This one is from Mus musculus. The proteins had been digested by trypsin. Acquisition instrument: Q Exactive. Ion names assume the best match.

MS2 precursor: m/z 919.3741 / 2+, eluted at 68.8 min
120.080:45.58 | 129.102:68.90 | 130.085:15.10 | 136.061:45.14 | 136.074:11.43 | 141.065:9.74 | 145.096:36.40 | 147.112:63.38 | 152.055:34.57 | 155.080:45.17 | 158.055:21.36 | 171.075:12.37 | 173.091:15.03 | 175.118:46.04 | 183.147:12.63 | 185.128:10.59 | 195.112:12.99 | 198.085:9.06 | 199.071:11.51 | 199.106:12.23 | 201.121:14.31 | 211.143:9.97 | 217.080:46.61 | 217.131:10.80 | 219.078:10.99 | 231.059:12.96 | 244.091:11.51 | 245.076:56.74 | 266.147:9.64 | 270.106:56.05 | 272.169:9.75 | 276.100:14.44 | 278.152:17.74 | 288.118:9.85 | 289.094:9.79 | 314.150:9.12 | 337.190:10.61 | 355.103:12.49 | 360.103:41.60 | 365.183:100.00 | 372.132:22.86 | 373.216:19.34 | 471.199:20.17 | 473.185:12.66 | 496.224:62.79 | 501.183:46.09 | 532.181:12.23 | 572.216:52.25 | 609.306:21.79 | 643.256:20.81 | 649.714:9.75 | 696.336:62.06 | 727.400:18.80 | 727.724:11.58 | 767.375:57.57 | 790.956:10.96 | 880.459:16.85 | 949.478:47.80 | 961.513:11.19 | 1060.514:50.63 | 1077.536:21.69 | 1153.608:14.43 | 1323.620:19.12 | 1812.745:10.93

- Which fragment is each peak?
  147.112 y1 | 278.152 y2 | 365.183 y3 | 496.224 y4 | 609.306 y5 | 696.336 y6 | 767.375 y7 | 880.459 y8 | 173.091 b2 | 288.118 b3 | 532.181 b5 | 129.102 y1-18 | 130.085 y1-17 | 949.478 y9-98 | 1077.536 y10-98 | 155.080 b2-18 | 270.106 b3-18 | 145.096 a2 | 185.128 internal LA | 199.071 internal TD-18 | 201.121 internal SL | 217.080 internal TD | 219.078 internal MS | 245.076 internal DE | 360.103 internal DED

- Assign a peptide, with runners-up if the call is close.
  ATDEDMQS(ph)LASLMSMK
Estimated confidence: 99%

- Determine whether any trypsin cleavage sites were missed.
  None present.

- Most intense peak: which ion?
  The m/z 365.183 peak is y3, meaning the last 3 residues (SMK), charge 1+.

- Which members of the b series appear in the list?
  b2, b3 and b5.

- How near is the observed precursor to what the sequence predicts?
  The m/z calculates to 919.3745, so the error is -0.5 ppm.